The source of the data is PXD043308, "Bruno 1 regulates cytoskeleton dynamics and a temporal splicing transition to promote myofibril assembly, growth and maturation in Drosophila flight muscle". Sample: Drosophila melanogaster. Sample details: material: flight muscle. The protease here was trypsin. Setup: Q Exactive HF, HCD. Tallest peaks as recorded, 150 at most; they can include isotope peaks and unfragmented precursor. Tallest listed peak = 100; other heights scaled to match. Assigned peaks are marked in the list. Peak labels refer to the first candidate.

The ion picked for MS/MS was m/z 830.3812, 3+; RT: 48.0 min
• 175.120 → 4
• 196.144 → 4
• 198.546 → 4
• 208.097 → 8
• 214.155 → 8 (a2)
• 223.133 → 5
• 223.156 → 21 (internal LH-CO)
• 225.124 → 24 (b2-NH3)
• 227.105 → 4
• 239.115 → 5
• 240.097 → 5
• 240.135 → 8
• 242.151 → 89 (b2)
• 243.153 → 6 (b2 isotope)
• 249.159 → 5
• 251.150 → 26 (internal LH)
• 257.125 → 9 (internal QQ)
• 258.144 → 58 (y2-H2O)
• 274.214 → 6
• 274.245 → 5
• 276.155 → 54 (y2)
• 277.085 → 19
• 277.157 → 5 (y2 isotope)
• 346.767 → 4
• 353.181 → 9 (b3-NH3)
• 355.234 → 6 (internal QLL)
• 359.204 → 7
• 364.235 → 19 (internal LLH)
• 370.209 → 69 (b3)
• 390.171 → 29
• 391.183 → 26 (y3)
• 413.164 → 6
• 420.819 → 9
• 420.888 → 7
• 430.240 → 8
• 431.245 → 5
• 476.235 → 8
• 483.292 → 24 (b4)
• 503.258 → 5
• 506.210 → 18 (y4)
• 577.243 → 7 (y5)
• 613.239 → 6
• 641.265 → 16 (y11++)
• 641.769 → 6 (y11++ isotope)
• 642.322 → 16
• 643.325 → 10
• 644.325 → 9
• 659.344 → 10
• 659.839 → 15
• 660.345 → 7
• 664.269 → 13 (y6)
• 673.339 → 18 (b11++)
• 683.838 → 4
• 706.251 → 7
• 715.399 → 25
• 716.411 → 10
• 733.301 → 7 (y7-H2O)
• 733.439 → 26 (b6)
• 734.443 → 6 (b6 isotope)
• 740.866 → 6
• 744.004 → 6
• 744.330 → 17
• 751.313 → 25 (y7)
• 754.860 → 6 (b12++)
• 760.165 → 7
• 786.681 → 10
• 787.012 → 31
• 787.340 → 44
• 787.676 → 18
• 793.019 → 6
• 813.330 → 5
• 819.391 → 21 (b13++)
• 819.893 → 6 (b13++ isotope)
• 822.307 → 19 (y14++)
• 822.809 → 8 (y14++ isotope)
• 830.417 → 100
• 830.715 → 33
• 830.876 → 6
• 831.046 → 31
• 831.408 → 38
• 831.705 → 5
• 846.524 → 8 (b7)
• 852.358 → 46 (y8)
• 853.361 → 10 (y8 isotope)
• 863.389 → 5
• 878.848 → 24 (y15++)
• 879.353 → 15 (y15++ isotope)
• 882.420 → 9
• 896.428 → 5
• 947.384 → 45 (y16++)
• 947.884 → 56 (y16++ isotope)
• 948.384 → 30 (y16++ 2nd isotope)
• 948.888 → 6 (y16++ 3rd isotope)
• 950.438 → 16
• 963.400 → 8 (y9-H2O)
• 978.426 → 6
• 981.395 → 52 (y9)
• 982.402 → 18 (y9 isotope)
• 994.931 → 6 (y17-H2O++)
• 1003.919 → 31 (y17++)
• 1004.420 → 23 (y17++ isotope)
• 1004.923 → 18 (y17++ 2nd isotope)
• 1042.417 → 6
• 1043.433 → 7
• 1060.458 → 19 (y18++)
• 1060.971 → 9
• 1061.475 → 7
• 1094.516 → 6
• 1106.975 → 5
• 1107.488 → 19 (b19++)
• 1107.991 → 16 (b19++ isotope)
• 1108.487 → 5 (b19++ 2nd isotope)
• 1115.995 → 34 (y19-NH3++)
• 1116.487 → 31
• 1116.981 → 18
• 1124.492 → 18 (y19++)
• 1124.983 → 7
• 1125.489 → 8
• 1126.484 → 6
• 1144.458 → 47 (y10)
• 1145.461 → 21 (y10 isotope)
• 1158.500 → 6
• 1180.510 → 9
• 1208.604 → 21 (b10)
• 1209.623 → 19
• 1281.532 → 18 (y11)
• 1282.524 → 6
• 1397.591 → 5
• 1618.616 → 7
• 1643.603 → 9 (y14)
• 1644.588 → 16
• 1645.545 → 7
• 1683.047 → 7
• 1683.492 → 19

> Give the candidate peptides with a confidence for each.
IQQLLHIC(cam)SDHYETSSADDEK
Match confidence: very strong

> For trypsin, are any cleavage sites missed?
Zero missed sites.

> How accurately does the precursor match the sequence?
We calculate m/z 830.3798, so the error is +1.7 ppm.